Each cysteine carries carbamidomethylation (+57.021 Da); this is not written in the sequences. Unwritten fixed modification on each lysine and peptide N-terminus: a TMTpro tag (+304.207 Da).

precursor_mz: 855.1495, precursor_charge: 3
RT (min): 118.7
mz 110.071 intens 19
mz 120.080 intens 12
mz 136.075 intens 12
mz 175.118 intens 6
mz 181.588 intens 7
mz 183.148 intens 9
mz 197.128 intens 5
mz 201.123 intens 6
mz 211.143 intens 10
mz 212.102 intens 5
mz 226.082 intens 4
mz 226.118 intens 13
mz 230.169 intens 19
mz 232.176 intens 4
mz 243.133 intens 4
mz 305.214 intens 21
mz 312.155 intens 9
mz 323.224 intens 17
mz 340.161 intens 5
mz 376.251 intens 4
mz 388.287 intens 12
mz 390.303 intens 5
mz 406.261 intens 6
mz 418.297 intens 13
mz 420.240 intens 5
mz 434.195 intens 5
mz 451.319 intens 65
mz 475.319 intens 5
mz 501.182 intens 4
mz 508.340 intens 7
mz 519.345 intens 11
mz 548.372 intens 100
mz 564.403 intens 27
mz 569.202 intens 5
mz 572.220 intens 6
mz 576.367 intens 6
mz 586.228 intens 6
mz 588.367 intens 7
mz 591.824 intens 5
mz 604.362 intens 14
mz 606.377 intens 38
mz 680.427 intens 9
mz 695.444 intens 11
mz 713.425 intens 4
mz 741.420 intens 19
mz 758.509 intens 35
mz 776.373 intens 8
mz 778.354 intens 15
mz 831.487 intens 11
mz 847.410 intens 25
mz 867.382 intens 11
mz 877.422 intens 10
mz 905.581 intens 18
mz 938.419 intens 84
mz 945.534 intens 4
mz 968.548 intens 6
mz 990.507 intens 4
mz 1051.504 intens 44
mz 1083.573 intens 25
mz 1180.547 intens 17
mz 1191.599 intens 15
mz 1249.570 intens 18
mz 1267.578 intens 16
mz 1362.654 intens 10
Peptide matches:
- GTDECAIESIAVAAIPIPK (90%)
Modified residues: only the fixed ones | Calculated mass: 2562.4224 Da | Precursor mass error: +1.7 ppm | Intensity explained: 47% | Bonds covered: 8 of 18 | Protein: Dipeptidyl peptidase 1 (Ctsc, P97821) | Species: Mus musculus | Precursor neutral mass: 2562.427 Da | Order not fixed by the main ion series: G1-C5, I10-I15, P16-I17
Fragment matches:
183.15	IP-28 internal
201.12	SI internal
211.14	IP internal
243.13	IE internal
305.21	intact tag
451.32	y1
548.37	y2
758.51	y4
867.38	b5
938.42	b6
1051.50	b7
1180.55	b8
1249.57	b9-18
1267.58	b9
1362.65	b10-18
Probably co-isolated: TISPQNMDILQNPLMIK (3+), giving b2 519.35, y2 564.40, b3 606.38, y3 695.44, b5 831.49, y5 905.58, b6 945.53, b8 1191.60

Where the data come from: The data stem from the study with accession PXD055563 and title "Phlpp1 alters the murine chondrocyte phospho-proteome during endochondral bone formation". Organism(s): Mus musculus. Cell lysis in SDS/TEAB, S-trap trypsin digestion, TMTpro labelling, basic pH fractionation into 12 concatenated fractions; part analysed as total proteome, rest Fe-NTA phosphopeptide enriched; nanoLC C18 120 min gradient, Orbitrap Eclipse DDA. Sample details: material: chondrocytes; extract: total protein (unenriched); fraction: 05. Protein digestion was performed with trypsin.